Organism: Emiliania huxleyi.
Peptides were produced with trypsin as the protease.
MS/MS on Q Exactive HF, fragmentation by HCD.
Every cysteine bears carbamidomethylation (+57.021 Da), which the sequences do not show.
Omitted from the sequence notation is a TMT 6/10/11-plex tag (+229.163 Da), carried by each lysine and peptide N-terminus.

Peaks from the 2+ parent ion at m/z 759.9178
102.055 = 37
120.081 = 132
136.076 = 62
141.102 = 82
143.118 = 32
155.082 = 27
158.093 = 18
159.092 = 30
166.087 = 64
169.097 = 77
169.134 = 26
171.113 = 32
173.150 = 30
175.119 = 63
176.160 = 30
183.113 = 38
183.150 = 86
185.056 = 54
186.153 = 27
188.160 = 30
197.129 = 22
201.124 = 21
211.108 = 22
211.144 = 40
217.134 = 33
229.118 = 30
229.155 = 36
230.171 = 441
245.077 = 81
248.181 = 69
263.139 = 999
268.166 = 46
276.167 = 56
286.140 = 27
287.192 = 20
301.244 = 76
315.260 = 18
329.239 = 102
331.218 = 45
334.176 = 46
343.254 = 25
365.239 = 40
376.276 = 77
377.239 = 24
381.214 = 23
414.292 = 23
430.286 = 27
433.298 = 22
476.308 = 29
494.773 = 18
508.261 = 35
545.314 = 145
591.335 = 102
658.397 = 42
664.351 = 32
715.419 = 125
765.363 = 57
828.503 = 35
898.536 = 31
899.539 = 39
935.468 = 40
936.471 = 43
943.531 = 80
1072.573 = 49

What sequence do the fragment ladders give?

For the precursor at m/z 759.9178 in charge state 2+, the neutral mass is 1517.821 Da.

y series read C-terminus first; origin at water plus a proton (19.018):
y1 166.087: +147.069 = F
y2 263.139: +97.052 = P
y3 334.176: +71.037 = A
End of the y ladder to MH+: 1184.65 = a gap of unknown composition

b-ion series, N-terminus onward, starting at 1.007 (a proton):
b1 331.218: +330.211 = T with the terminal +229.16
b2 430.286: +99.068 = V
b3 545.314: +115.028 = D
b4 658.397: +113.083 = L/I
b5 715.419: +57.022 = G
b6 828.503: +113.084 = L/I
b7 943.531: +115.028 = D
b8 1072.573: +129.042 = E

Joining the ladders at b 1072.573 and y 334.176: 113.09 = L/I

Peptide: TVDLGLDEIAPF | calculated mass: 1517.818 Da. Caveat: nothing in these steps tells L from I.

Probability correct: 99%
What each peak is: E immonium 102.055; F immonium 120.081; int AP-CO 141.102; int LG-CO 143.118; y1 166.087; int AP 169.097; int LG 171.113; int DL-CO 201.124; int DL 229.118; tag ion 230.171; int DE 245.077; y2 263.139; int DLG 286.140; b1 331.218; y3 334.176; b2 430.286; b3 545.314; b4 658.397; b5 715.419; b6 828.503; b7 943.531; b8 1072.573